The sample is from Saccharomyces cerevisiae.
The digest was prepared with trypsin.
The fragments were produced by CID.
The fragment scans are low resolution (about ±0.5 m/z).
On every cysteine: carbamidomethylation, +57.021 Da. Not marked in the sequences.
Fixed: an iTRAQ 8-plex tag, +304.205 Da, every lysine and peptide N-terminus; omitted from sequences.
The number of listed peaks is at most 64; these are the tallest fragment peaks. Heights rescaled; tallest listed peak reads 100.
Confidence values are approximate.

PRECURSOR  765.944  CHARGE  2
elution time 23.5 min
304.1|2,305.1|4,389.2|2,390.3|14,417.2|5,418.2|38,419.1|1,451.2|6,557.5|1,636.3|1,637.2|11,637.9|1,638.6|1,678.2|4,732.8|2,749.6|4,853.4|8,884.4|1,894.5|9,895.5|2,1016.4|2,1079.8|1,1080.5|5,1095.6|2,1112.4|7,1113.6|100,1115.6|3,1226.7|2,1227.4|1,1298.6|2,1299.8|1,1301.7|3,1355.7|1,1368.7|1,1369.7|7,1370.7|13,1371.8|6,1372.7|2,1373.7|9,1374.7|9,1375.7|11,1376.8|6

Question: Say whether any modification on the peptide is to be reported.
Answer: No.

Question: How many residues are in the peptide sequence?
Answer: The peptide has 7 residues.

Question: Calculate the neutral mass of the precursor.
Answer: 1529.873 Da, obtained as 2 × (m/z − 1.00728).

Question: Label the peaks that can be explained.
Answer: a1 390.3; b1 418.2; b1 13C 419.1; y1 451.2; y2 637.2; b3 678.2; y4 853.4; b5 894.5; b5 13C 895.5; b6 1080.5; y6 1113.6

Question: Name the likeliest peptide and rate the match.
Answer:
  LPYSEWK - 90%

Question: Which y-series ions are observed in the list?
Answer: y1, y2, y4 and y6.